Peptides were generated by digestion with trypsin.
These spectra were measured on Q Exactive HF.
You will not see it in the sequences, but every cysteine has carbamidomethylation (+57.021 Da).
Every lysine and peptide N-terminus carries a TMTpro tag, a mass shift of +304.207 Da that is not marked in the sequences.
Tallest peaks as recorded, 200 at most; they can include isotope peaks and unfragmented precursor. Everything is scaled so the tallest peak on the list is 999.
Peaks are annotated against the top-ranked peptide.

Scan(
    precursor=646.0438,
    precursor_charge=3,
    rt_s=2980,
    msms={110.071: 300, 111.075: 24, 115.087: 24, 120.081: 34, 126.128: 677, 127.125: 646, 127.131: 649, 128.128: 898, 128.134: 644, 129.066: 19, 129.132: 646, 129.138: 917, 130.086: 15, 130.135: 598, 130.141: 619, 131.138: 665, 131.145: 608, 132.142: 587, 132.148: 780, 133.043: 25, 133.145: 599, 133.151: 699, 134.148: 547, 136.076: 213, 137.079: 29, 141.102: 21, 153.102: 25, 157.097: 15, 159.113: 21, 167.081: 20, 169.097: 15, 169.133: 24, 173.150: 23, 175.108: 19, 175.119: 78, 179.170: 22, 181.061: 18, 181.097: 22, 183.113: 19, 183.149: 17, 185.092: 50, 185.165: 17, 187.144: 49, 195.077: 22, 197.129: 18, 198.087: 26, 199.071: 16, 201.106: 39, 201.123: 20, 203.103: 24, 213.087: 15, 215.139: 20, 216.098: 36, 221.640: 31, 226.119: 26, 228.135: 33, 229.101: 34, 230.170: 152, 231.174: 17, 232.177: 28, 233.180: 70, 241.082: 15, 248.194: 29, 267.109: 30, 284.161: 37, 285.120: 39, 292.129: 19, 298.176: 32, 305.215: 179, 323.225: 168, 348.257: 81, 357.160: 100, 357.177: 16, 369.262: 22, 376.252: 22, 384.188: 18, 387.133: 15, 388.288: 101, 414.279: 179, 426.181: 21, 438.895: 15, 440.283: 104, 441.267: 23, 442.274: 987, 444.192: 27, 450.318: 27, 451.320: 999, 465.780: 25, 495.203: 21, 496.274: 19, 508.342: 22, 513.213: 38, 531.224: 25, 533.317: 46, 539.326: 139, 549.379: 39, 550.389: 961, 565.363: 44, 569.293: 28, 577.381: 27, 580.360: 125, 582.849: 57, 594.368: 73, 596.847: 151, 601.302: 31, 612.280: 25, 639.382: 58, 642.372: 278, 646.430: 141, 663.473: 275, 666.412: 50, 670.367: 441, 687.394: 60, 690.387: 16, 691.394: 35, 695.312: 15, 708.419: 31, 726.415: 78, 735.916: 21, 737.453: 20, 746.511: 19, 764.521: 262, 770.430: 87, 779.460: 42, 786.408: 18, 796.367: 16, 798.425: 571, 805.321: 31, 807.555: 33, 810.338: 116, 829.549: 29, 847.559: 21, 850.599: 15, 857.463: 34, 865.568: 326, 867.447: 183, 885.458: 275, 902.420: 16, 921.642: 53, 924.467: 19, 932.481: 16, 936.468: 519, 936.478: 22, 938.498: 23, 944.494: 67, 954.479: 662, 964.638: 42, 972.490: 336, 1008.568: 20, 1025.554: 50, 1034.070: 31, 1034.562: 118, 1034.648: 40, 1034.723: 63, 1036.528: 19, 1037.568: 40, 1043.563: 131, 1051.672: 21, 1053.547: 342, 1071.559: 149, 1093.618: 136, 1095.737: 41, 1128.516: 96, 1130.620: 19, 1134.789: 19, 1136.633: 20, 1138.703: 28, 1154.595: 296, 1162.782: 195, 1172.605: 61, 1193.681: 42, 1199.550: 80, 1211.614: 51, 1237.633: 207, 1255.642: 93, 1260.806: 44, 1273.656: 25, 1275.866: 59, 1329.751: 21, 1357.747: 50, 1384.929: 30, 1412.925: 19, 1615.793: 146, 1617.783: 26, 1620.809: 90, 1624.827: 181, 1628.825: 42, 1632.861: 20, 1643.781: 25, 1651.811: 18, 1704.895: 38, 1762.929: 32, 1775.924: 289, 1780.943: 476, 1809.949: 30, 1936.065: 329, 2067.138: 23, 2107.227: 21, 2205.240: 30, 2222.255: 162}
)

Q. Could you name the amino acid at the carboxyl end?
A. The residue is lysine (K).

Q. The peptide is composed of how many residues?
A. 12 amino acid residues.

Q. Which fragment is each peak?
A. 451.320 is y1, 550.389 is y2, 663.473 is y3, 764.521 is y4, 865.568 is y5, 964.638 is y6, 1051.672 is y7, 1138.703 is y8, 442.274 is b1, 221.640 is b1++, 539.326 is b2, 670.367 is b3, 798.425 is b4, 885.458 is b5, 972.490 is b6, 1071.559 is b7, 1172.605 is b8, 1273.656 is b9, 746.511 is y4-H2O, 847.559 is y5-H2O, 1034.648 is y7-NH3, 867.447 is b5-H2O, 954.479 is b6-H2O, 1053.547 is b7-H2O, 1154.595 is b8-H2O, 1255.642 is b9-H2O, 414.279 is a1, 642.372 is a3, 770.430 is a4, 857.463 is a5, 944.494 is a6, 1043.563 is a7, 175.108 is int. TT-CO, 183.113 is int. VT-H2O, 185.092 is int. TT-H2O, 187.144 is int. TI-CO, 197.129 is int. TI-H2O, 198.087 is int. QS-H2O, 201.106 is int. PM-CO, 201.123 is int. VT, 203.103 is int. TT, 215.139 is int. TI, 216.098 is int. QS, 229.101 is int. PM, 357.160 is int. PMQ, 444.192 is int. PMQS, 531.224 is int. PMQSS, 110.071 is Imm-H, 305.215 is cleaved tag, 126.128 is tag reporter, 127.125 is tag reporter, 127.131 is tag reporter, 128.128 is tag reporter, 128.134 is tag reporter, 129.132 is tag reporter, 129.138 is tag reporter, 130.135 is tag reporter, 130.141 is tag reporter, 131.138 is tag reporter, 131.145 is tag reporter, 132.142 is tag reporter, 132.148 is tag reporter, 133.145 is tag reporter, 133.151 is tag reporter, 134.148 is tag reporter, 111.075 is Imm-H M+1

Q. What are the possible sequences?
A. HPMQSSVTTIVK (99%)

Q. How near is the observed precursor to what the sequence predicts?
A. m/z (calc) = 646.0442; error = -0.7 ppm.

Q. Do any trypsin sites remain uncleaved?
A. No missed cleavages.

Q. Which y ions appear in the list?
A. y1, y2, y3, y4, y5, y6, y7 and y8.